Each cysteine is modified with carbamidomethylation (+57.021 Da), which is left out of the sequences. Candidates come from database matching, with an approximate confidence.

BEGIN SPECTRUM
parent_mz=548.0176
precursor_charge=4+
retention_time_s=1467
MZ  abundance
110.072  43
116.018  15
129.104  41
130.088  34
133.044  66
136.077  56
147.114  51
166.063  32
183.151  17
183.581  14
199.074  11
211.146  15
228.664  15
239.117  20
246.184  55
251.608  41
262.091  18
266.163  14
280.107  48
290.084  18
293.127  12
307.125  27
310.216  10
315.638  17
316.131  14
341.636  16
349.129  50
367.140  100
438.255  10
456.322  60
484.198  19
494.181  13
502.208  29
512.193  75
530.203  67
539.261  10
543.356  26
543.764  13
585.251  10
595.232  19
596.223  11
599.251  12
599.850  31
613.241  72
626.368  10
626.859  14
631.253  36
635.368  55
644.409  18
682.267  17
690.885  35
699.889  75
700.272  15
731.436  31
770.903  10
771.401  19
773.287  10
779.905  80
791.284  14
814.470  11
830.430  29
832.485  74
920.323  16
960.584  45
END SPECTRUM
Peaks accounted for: 110.072 is Imm-H, 129.104 is y1-18, 130.088 is y1-17, 133.044 is Imm-C(cam), 136.077 is Imm-Y, 147.114 is y1, 166.063 is b1, 183.151 is int(PI-28), 211.146 is int(PI), 228.664 is y4^2, 239.117 is int(TH), 246.184 is y2, 266.163 is int(HK), 280.107 is b2, 290.084 is int(CE), 307.125 is b5-18^2, 310.216 is int(PIV), 316.131 is b5^2, 349.129 is b3-18, 367.140 is b3, 456.322 is y4, 502.208 is a4, 512.193 is b4-18, 530.203 is b4, 543.356 is y5, 543.764 is precursor-17^4, 599.850 is y11^2, 613.241 is b5-18, 626.368 is y12-18^2, 626.859 is y12-17^2, 631.253 is b5, 635.368 is y12^2, 644.409 is y6, 690.885 is y13-18^2, 699.889 is y13^2, 731.436 is y7, 770.903 is y14-18^2, 779.905 is y14^2, 791.284 is b6, 814.470 is y8-18, 830.430 is y15^2, 832.485 is y8, 920.323 is b7, 960.584 is y9
Best match: [Formyl]-HNSYTCEATHKTSTSPIVK - fairly confident, 85%
Formula: C92H145N27O33S
Theoretical neutral mass: 2188.0219 Da
Precursor mass error: +8.9 ppm
Matched intensity: 84%
Bonds covered: 16 of 18

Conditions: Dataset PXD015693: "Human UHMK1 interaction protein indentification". The biological material was derived from Homo sapiens. Sample conditions: strain: HEK293T; material: cells; extract: anti-Flag M2 immunoprecipitate, SDS-PAGE gel; method: LCQ Classic ion trap MS/MS. Digested with trypsin. The method of fragmentation was HCD.